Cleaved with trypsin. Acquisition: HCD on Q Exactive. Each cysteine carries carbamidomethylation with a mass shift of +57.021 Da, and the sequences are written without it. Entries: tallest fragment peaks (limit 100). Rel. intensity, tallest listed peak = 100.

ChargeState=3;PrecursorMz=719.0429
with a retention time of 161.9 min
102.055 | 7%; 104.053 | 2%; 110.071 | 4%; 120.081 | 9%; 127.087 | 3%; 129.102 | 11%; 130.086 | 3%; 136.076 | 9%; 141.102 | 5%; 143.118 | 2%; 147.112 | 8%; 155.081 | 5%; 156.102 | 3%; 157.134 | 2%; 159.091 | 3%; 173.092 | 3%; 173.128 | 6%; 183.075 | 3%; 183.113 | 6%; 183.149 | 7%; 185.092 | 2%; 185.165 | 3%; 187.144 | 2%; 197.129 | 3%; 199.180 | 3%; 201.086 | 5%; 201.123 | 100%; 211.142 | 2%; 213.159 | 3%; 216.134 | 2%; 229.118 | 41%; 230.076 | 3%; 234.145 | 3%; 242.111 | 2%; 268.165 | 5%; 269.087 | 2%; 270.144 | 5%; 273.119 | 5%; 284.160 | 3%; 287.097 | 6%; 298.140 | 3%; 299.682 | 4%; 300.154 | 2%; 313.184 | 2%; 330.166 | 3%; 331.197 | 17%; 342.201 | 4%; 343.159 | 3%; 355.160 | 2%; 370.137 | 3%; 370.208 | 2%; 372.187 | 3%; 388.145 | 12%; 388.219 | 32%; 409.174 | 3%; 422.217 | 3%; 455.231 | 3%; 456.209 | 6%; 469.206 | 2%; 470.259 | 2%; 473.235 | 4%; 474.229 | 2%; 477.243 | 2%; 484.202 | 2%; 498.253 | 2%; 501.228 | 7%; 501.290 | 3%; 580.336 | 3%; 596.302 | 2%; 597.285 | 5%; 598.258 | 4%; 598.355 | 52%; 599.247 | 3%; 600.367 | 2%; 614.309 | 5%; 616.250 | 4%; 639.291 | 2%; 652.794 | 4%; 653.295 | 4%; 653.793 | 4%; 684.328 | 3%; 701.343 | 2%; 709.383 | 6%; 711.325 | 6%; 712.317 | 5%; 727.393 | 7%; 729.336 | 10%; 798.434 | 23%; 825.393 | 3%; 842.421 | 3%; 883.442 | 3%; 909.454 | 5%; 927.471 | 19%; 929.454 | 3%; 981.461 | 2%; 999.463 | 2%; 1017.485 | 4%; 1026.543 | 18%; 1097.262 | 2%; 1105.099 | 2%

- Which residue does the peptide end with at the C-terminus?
  Lysine, i.e. K.

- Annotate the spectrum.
  imm. E	102.055
internal GP-CO	127.087
y1-H2O	129.102
y1-NH3	130.086
y1	147.112
internal GP	155.081
internal EA-CO	173.092
internal EA-H2O	183.075
internal PL-CO	183.149
internal PS	185.092
internal IV-CO	185.165
internal EA	201.086
a2	201.123
internal PL	211.142
internal IV	213.159
y2-H2O	216.134
b2	229.118
internal ND	230.076
y2	234.145
internal GPS	242.111
internal PLG	268.165
internal TGN	273.119
internal GND	287.097
internal AEP	298.140
y6++	299.682
internal VEA	300.154
y3-H2O	313.184
b3	330.166
y3	331.197
internal DII	342.201
internal NDI	343.159
y4-H2O	370.208
internal TGND	388.145
y4	388.219
y9-H2O++	455.231
a5	473.235
b5-NH3	484.202
b5	501.228
y6	598.355
b6	616.250
a7	701.343
y7-H2O	709.383
b7-H2O	711.325
b7-NH3	712.317
y7	727.393
b7	729.336
y8	798.434
b8-NH3	825.393
b8	842.421
y9-H2O	909.454
y9	927.471
b9	929.454
b10-NH3	999.463
y10	1026.543

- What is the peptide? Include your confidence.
  DITGNDIISSIVEAEPLGPSK (very high)

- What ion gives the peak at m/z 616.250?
  That peak, m/z 616.250, is b6: the first 6 residues (DITGND), charge 1+.

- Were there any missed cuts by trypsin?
  None.

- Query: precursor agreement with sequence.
  Calculation gives m/z 719.0425, hence an error of +0.6 ppm.

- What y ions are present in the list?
  y1, y2, y3, y4, y6, y7, y8, y9 and y10.